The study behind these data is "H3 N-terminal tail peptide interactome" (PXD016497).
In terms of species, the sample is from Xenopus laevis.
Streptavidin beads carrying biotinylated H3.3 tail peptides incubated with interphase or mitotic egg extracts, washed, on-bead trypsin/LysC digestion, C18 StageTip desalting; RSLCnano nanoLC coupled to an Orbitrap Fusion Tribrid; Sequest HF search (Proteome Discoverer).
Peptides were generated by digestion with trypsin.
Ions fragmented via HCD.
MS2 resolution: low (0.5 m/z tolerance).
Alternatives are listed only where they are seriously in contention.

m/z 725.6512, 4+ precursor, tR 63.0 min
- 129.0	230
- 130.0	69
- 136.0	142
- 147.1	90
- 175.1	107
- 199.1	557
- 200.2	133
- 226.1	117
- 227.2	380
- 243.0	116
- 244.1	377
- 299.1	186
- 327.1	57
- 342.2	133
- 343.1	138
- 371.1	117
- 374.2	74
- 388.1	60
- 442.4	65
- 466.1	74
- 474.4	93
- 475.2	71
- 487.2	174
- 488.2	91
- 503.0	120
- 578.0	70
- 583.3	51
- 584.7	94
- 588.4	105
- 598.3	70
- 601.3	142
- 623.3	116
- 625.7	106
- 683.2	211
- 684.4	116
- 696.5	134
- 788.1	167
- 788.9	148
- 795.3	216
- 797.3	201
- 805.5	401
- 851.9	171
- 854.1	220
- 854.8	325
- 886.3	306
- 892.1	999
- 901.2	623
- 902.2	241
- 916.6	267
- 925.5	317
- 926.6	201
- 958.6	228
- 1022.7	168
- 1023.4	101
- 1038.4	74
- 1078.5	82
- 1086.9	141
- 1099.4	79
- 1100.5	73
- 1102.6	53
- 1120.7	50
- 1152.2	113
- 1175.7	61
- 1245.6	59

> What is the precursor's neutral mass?
Mass (neutral) 2898.576 Da, computed as (m/z − 1.00728) × 4.

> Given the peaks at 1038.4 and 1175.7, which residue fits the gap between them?
Between the peaks lies a gap of 137.3, matching histidine (H), for which the residue mass is 137.1.

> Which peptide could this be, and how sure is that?
1. LILEQMQKDPQALSEHLKNPVIAQR: 99%

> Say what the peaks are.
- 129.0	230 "unknown"
- 130.0	69 "unknown"
- 136.0	142 "unknown"
- 147.1	90 "unknown"
- 175.1	107 "y1"
- 199.1	557 "a2"
- 200.2	133 "unknown"
- 226.1	117 "unknown"
- 227.2	380 "b2"
- 243.0	116 "unknown"
- 244.1	377 "y4^2"
- 299.1	186 "unknown"
- 327.1	57 "unknown"
- 342.2	133 "y6^2"
- 343.1	138 "unknown"
- 371.1	117 "unknown"
- 374.2	74 "y3"
- 388.1	60 "unknown"
- 442.4	65 "unknown"
- 466.1	74 "unknown"
- 474.4	93 "unknown"
- 475.2	71 "unknown"
- 487.2	174 "y4"
- 488.2	91 "unknown"
- 503.0	120 "unknown"
- 578.0	70 "unknown"
- 583.3	51 "unknown"
- 584.7	94 "unknown"
- 588.4	105 "y10^2"
- 598.3	70 "unknown"
- 601.3	142 "y16^3"
- 623.3	116 "unknown"
- 625.7	106 "unknown"
- 683.2	211 "y6"
- 684.4	116 "unknown"
- 696.5	134 "y12^2"
- 788.1	167 "unknown"
- 788.9	148 "unknown"
- 795.3	216 "unknown"
- 797.3	201 "y7"
- 805.5	401 "unknown"
- 851.9	171 "unknown"
- 854.1	220 "b15-H2O^2 or y22^3"
- 854.8	325 "unknown"
- 886.3	306 "unknown"
- 892.1	999 "y23^3 or y16-H2O^2"
- 901.2	623 "y16^2"
- 902.2	241 "unknown"
- 916.6	267 "unknown"
- 925.5	317 "y8"
- 926.6	201 "y8 13C"
- 958.6	228 "y17^2"
- 1022.7	168 "y18^2"
- 1023.4	101 "unknown"
- 1038.4	74 "y9"
- 1078.5	82 "unknown"
- 1086.9	141 "y19^2"
- 1099.4	79 "b9"
- 1100.5	73 "unknown"
- 1102.6	53 "unknown"
- 1120.7	50 "unknown"
- 1152.2	113 "y20^2"
- 1175.7	61 "y10"
- 1245.6	59 "unknown"

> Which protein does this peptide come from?
Stress-induced-phosphoprotein 1 (XELAEV_18024227mg, A0A974CXC8), residues 507 to 531 (shared; other genes: 1).

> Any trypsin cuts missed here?
Yes, 2; the enzyme did not cut after K8 and K18.